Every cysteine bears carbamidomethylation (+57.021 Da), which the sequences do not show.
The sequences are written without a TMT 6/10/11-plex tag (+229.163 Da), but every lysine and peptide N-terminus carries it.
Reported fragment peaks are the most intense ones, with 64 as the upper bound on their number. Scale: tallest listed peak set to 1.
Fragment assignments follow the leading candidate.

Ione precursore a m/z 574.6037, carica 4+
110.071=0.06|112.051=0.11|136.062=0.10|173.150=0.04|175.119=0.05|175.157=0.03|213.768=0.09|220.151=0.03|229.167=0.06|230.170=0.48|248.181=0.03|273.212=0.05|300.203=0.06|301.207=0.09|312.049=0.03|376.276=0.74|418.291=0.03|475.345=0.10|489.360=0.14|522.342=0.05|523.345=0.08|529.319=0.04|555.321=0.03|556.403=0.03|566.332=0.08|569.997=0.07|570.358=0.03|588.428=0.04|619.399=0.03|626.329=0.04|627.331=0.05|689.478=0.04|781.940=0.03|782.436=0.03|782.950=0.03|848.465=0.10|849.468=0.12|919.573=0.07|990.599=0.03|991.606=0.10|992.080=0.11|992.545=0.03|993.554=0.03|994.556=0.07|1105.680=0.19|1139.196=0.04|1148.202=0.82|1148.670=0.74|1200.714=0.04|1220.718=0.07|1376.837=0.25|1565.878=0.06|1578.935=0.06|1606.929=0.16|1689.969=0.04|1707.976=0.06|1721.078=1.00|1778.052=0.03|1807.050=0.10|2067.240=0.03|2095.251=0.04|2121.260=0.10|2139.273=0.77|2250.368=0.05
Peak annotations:
376.276 → y(1) +K
489.360 → y(2) +L
588.428 → y(3) +V
689.478 → y(4) +T
919.573 → y(6) +TE
1376.837 → b(6)
1606.929 → b(8) +TE
1707.976 → b(9) +T
569.997 → b(9)+++
1807.050 → b(10) +V
1689.969 → b(9)-H2O
1578.935 → a(8)
1148.202 → prec++
230.170 → cleaved tag
Best match: KETSKDTETVLK, 0.90
PTMs: only the fixed ones; Elemental formula: C90[13C]16H183N19[15N]4O31; Theoretical neutral mass: 2294.3869 Da; Cleavages seen: 5 of 11; Taxon: Homo sapiens; Observed mass: 2294.386 Da

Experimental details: Species sampled: Homo sapiens. The sample: material: esophageal biopsy; multiplexed: Barrett's esophagus, paired adjacent normal and non-Barrett's control biopsies. Protein digestion was performed with trypsin. Spectrometer: Q Exactive HF-X. The software merged each recognised isotope cluster into one peak at charge 1.